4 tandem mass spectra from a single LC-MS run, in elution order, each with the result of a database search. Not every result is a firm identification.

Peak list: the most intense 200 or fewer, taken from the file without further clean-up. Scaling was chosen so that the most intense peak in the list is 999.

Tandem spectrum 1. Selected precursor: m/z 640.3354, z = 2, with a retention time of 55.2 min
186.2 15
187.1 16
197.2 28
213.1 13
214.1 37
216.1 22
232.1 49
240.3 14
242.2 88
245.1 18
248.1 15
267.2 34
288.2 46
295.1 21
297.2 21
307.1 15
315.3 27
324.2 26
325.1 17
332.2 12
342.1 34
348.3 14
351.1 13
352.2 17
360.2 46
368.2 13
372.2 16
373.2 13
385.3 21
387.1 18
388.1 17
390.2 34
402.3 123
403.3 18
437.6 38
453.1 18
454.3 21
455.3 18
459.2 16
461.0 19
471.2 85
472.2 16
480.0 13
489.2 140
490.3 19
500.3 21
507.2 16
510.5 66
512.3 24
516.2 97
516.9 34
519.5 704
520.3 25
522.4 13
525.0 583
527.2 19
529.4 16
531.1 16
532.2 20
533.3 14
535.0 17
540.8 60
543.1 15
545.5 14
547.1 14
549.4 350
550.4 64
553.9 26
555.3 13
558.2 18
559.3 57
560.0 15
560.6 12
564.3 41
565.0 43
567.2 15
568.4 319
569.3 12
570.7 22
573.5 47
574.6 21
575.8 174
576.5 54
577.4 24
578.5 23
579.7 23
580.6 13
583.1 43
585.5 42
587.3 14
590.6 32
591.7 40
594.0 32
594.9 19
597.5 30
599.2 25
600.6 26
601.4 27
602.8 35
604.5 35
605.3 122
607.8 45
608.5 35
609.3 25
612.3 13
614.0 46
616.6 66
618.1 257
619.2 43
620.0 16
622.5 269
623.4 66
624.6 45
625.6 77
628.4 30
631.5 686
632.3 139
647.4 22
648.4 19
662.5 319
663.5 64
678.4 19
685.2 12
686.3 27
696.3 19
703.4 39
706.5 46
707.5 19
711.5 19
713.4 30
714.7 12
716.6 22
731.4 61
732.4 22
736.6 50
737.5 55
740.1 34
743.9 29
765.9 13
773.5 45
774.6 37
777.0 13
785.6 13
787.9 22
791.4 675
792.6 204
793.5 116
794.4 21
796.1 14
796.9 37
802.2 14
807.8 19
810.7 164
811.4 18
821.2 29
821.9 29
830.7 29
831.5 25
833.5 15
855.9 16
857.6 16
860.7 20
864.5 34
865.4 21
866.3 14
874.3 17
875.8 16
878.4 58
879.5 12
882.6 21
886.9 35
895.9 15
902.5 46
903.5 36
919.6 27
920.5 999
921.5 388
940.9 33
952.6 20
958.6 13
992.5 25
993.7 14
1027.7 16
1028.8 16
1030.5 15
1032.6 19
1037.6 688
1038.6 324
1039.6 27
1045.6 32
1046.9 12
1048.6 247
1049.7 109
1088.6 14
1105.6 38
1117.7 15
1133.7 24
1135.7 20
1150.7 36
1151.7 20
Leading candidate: (cam)-SSKEELFNLR
Posterior probability: 0.80
Peak assignments: 288.2 y2 | 402.3 y3 | 549.4 y4 | 662.5 y5 | 791.4 y6 | 920.5 y7 | 1048.6 y8 | 525.0 y8^2 | 1135.7 y9 | 568.4 y9^2 | 232.1 b2 | 360.2 b3 | 489.2 b4 | 731.4 b6 | 992.5 b8 | 1105.6 b9 | 385.3 y3-NH3 | 773.5 y6-H2O | 902.5 y7-H2O | 214.1 b2-H2O | 342.1 b3-H2O | 471.2 b4-H2O | 601.4 b5-NH3 | 713.4 b6-H2O | 631.5 prec-H2O^2 | 403.3 y3 isotope | 490.3 b4 isotope | 550.4 y4 isotope | 663.5 y5 isotope | 732.4 b6 isotope | 792.6 y6 isotope | 921.5 y7 isotope | 993.7 b8 isotope | 1049.7 y8 isotope

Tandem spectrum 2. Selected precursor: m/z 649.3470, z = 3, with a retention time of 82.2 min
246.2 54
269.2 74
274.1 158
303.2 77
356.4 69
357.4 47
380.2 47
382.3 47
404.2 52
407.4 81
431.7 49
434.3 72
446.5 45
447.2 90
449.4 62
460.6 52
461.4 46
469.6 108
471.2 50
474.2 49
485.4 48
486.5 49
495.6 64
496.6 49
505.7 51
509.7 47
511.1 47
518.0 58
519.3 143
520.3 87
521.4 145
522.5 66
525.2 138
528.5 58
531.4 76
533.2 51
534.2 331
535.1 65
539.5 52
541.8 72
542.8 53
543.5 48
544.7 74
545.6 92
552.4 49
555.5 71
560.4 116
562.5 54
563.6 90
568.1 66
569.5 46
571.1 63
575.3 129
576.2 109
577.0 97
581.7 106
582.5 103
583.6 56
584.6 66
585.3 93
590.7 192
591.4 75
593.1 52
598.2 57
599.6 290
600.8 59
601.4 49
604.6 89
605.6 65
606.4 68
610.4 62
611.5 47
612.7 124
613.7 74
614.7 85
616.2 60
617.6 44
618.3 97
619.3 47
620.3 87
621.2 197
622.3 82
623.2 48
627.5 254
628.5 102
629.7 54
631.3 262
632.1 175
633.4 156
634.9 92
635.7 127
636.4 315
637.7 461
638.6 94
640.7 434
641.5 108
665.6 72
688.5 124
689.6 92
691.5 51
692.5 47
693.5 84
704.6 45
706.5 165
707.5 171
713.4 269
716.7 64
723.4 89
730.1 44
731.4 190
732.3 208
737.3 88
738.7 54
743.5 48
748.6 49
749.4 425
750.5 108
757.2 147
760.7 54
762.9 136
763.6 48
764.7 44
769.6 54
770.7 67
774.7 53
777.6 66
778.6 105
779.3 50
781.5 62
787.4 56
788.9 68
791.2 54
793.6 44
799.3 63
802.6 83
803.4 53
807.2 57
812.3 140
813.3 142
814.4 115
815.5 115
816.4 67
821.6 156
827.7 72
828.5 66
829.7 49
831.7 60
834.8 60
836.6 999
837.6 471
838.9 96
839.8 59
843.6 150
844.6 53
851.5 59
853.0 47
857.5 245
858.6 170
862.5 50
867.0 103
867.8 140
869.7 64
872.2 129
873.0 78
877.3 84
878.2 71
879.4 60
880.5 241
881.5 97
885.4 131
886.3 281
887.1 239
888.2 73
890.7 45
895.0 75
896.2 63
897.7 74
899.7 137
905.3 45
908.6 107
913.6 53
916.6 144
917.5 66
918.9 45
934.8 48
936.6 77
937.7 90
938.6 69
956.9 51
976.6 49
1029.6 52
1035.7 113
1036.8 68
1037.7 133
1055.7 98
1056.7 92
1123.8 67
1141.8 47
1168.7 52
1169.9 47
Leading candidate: (cam)-LGKPVITATQMLDSMQR
Posterior probability: 0.60
Competing matches: LGK(cam)PVITATQMLDSMQR (confidence 0.15)
The peaks do not settle the modification site.
Peak assignments, taking the likeliest candidate: 303.2 y2 | 434.3 y3 | 521.4 y4 | 636.4 y5 | 749.4 y6 | 880.5 y7 | 356.4 b3 | 552.4 b5 | 665.6 b6 | 534.2 b10^2 | 599.6 b11^2 | 713.4 b13^2 | 757.2 b14^2 | 618.3 y5-H2O | 522.5 y4 isotope | 619.3 y5-H2O isotope | 750.5 y6 isotope | 881.5 y7 isotope

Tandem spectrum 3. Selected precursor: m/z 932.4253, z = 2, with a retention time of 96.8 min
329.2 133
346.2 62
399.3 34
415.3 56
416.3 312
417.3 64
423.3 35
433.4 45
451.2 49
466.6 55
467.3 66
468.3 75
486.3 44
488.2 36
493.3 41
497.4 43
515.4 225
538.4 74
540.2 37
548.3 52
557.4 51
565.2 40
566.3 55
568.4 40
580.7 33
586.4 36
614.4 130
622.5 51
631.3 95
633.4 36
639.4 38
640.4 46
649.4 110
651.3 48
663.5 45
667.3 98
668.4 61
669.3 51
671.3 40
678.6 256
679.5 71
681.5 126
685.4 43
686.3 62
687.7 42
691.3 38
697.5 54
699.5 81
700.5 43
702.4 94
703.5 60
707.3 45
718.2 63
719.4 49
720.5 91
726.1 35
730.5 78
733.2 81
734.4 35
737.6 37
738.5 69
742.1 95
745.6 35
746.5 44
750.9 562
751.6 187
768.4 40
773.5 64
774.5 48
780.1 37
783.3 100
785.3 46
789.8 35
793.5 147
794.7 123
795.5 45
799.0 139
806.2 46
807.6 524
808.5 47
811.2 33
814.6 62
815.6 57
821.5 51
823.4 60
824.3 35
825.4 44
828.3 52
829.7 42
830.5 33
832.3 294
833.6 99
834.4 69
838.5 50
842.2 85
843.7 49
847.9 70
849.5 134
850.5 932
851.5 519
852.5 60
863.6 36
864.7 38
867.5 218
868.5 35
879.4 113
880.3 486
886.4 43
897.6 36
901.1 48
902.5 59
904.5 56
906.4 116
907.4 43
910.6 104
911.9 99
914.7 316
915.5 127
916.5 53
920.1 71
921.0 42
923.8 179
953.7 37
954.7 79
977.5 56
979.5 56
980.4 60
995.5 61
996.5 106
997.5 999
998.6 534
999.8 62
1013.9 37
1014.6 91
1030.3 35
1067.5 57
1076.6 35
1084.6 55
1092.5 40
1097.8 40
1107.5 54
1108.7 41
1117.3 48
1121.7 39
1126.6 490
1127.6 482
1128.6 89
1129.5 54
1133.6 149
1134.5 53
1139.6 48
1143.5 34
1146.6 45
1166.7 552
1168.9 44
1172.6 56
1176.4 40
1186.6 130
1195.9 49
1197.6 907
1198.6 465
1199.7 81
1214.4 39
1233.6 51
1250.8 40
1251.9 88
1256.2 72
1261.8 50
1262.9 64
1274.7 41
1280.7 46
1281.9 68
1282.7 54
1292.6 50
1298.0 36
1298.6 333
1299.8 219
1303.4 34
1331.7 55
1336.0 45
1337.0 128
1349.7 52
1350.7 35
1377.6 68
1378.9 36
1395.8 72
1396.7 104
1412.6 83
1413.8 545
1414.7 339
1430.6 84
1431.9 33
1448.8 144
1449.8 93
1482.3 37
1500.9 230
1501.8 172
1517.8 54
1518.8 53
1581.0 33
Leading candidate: YSISN(deam)TAEFGDYVSGPR
Posterior probability: 0.95
Formula: C82H118N20O30 | Calculated mass: 1862.8323 Da | Matched intensity: 49% | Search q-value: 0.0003 | Protein match: Ketol-acid reductoisomerase (NADP(+)) (ilvC, A6QIQ2) | Protein positions: 248-264 | Residues the ladder does not order: Y1-S2, G15-R17
Peak assignments: 329.2 y3 | 416.3 y4 | 515.4 y5 | 793.5 y7 | 850.5 y8 | 997.5 y9 | 1126.6 y10 | 1197.6 y11 | 1298.6 y12 | 1413.8 y13 | 1500.9 y14 | 750.9 y14^2 | 807.6 y15^2 | 451.2 b4 | 566.3 b5 | 667.3 b6 | 867.5 b8 | 1014.6 b9 | 1186.6 b11 | 1349.7 b12 | 1448.8 b13 | 399.3 y4-NH3 | 979.5 y9-H2O | 1396.7 y13-NH3 | 742.1 y14-H2O^2 | 548.3 b5-H2O | 649.4 b6-H2O | 720.5 b7-H2O | 849.5 b8-H2O | 996.5 b9-H2O | 1331.7 b12-H2O | 1517.8 b14-H2O | 423.3 a4 | 923.8 prec-H2O^2 | 417.3 y4 isotope | 851.5 y8 isotope | 868.5 b8 isotope | 998.6 y9 isotope | 1198.6 y11 isotope | 1299.8 y12 isotope | 1350.7 b12 isotope | 1414.7 y13 isotope | 1449.8 b13 isotope | 1501.8 y14 isotope

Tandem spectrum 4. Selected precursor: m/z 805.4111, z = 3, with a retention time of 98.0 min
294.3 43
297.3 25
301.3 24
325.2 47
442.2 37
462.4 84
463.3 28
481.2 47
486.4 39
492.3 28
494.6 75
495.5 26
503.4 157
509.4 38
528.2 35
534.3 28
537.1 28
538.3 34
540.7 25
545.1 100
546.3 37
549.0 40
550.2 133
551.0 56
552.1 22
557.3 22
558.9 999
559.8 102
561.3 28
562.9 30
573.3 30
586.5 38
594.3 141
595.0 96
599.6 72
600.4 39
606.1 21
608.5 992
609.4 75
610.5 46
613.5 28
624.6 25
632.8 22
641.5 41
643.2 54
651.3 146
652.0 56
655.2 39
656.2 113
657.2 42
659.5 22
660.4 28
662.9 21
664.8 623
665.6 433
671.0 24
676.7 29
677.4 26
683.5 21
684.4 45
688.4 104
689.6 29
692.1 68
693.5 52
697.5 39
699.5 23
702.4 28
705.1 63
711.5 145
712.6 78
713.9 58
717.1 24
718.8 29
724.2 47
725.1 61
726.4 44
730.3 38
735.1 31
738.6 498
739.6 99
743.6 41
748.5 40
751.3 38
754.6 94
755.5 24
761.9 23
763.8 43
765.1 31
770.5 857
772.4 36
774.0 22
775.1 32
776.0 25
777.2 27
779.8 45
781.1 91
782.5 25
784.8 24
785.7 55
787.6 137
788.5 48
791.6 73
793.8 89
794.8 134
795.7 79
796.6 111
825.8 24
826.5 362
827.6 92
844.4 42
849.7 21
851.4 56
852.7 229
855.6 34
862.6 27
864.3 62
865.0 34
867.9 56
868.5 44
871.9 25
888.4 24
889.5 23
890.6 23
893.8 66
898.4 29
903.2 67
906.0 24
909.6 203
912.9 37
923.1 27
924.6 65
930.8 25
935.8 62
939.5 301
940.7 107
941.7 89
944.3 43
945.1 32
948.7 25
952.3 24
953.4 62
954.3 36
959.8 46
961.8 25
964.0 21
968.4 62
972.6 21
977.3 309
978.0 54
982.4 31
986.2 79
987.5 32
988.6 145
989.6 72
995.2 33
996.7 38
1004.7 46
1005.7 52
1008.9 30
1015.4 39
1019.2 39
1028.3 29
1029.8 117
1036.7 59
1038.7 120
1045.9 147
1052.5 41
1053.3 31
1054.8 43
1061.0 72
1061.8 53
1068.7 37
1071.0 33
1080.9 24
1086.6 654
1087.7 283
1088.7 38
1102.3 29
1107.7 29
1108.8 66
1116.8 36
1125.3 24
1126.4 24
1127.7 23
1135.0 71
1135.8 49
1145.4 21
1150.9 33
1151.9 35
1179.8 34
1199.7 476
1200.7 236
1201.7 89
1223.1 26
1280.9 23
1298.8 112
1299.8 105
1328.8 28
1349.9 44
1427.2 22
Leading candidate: (+26)-QGIHPEYHQVIFLDTTTNFK
Posterior probability: 0.85
Calculated mass: 2413.2066 Da | Matched intensity: 44% | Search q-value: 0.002 | Protein match: Large ribosomal subunit protein bL31B (rpmE2, A6QIW4) | Protein positions: 3-22 | Residues the ladder does not order: Q1-I3, P5-E6, Y7-H8, T17-N18, F19-K20
Peak assignments: 294.3 y2 | 509.4 y4 | 711.5 y6 | 826.5 y7 | 939.5 y8 | 1086.6 y9 | 1199.7 y10 | 1298.8 y11 | 977.3 y16^2 | 1045.9 y17^2 | 325.2 b3 | 462.4 b4 | 688.4 b6 | 988.6 b8 | 558.9 b9^2 | 608.5 b10^2 | 1328.8 b11 | 664.8 b11^2 | 738.6 b12^2 | 852.7 b14^2 | 463.3 b4 isotope | 689.6 b6 isotope | 712.6 y6 isotope | 827.6 y7 isotope | 940.7 y8 isotope | 989.6 b8 isotope | 1087.7 y9 isotope | 1200.7 y10 isotope | 1299.8 y11 isotope

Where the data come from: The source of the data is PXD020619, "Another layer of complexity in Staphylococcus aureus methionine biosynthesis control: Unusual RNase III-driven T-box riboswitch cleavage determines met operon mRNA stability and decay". The sample derives from Staphylococcus aureus subsp. aureus str. Newman. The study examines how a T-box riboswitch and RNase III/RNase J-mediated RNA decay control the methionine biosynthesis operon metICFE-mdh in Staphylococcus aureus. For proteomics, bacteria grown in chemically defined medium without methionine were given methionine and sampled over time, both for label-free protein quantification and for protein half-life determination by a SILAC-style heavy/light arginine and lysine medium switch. Sample details: strain: Newman; material: cells; medium: chemically defined medium without methionine; treatment: methionine addition after methionine deprivation; dose: 10 mM methionine; time: 240 min after methionine addition; method: Orbitrap Elite, label-free. Digestion protease: trypsin. Fragmented by CID. Expect fragment mass errors of up to 0.5 m/z.